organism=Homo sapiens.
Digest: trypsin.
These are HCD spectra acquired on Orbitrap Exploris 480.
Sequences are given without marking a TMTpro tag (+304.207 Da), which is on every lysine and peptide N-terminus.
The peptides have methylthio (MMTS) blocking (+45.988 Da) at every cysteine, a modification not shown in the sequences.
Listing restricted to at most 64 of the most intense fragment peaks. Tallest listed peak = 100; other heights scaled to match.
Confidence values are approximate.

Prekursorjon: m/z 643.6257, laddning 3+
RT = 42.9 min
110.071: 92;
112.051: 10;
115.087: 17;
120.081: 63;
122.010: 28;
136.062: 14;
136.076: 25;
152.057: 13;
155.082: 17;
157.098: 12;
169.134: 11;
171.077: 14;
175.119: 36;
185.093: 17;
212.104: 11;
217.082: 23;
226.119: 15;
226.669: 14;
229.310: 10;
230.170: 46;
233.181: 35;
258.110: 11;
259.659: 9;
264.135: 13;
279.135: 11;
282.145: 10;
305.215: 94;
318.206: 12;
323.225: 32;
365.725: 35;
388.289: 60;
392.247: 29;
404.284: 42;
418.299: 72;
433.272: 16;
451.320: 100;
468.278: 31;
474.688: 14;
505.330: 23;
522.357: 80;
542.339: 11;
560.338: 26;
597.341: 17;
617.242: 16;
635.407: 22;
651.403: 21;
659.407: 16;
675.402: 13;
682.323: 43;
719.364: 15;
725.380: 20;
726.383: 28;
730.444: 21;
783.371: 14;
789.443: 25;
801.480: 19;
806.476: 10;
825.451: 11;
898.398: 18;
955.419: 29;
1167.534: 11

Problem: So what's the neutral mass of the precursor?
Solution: (m/z − 1.00728) × 3 = 1927.855 Da.

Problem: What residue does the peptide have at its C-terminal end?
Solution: K = lysine.

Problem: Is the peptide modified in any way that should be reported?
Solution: No.

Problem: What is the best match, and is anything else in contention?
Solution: VCETDGCSSEAK
Reliability: 0.99

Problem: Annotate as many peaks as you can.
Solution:
ion	m/z
y1	451.320
y2	522.357
y3	651.403
b1	404.284
b3	682.323
b4	783.371
b5	898.398
b6	955.419
y2-NH3	505.330
cleaved tag	305.215